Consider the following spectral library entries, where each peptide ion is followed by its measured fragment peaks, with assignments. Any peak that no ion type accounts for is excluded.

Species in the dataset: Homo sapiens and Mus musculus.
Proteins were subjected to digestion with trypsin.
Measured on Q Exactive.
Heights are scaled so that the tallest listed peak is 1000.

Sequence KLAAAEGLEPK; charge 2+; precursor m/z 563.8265
84.0448 = 30 <imm(E-H2O)>; 84.0812 = 620 <imm(K-NH3)>; 86.0968 = 230 <imm(L/I)>; 101.1075 = 103 <a1>; 102.0551 = 46 <imm(E)>
129.1022 = 1000 <y1-H2O>; 130.0859 = 31 <y1-NH3>; 147.1126 = 135 <y1>; 224.1753 = 46 <b2-H2O>; 225.1594 = 30 <b2-NH3>
226.1544 = 120 <y2-H2O>; 242.1858 = 62 <b2>; 244.1651 = 798 <y2>; 313.2224 = 37 <b3>; 355.1978 = 68 <y3-H2O>
373.2065 = 24 <y3>; 490.7737 = 25 <b10++>; 543.3174 = 49 <y5>; 555.3146 = 52 <p-NH3++>; 672.3556 = 47 <y6>
743.3957 = 117 <y7>; 754.4385 = 33 <b8>; 814.4262 = 87 <y8>; 885.4658 = 296 <y9>; 998.5496 = 134 <y10>
Probability correct: 99%

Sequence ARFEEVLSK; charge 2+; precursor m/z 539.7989
84.0449 = 137 <imm(E-H2O)>; 84.0813 = 511 <imm(K-NH3)>; 86.0970 = 1000 <imm(L/I)>; 101.1077 = 82 <imm(K)>; 102.0553 = 97 <imm(E)>
120.0810 = 179 <imm(F)>; 129.1024 = 785 <y1-H2O>; 130.0864 = 351 <y1-NH3>; 147.1128 = 657 <y1>; 201.1234 = 53 <LS internal>
211.1197 = 106 <b2-NH3>; 215.1392 = 109 <y4-NH3++>; 216.1340 = 237 <y2-H2O>; 234.1449 = 911 <y2>; 347.2289 = 138 <y3>
446.2980 = 55 <y4>; 504.2620 = 79 <b4>; 530.7927 = 139 <p-H2O++>; 633.2994 = 407 <b5>; 704.3732 = 93 <a6>
732.3682 = 624 <b6>; 817.4568 = 246 <a7>; 845.4539 = 548 <b7>; 851.4523 = 54 <y7>; 904.4857 = 63 <a8>
914.4810 = 52 <b8-H2O>; 932.4854 = 202 <b8>
Probability correct: 99%

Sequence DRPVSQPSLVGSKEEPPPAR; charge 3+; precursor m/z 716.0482
175.1191 = 304 <y1>; 216.1351 = 70 <SK internal>; 255.1086 = 103 <b2-NH3>; 269.1609 = 75 <y5++>; 272.1351 = 126 <b2>
425.2128 = 119 <b8-H2O++>; 434.2205 = 73 <b8++>; 440.2615 = 115 <y4>; 462.2532 = 73 <y8++>; 481.7534 = 68 <b9-H2O++>
505.7689 = 87 <y9++>; 534.2793 = 114 <y10++>; 537.3142 = 1000 <y5>; 583.8131 = 91 <y11++>; 666.3610 = 194 <y6>
677.7062 = 247 <y19+++>; 683.3470 = 324 <b6>; 710.0416 = 151 <p-H2O+++>; 732.3906 = 122 <y14++>; 740.8900 = 139 <b14++>
795.4015 = 404 <y7>; 805.4120 = 291 <b15++>; 849.4251 = 99 <b8-H2O>; 867.4249 = 177 <b8>; 923.4950 = 88 <y8>
938.0030 = 98 <y18++>; 980.5141 = 245 <b9>; 1010.5259 = 96 <y9>; 1067.5479 = 376 <y10>; 1079.5856 = 225 <b10>
1136.6089 = 111 <b11>; 1166.6221 = 101 <y11>; 1223.6451 = 110 <b12>
Probability correct: 99%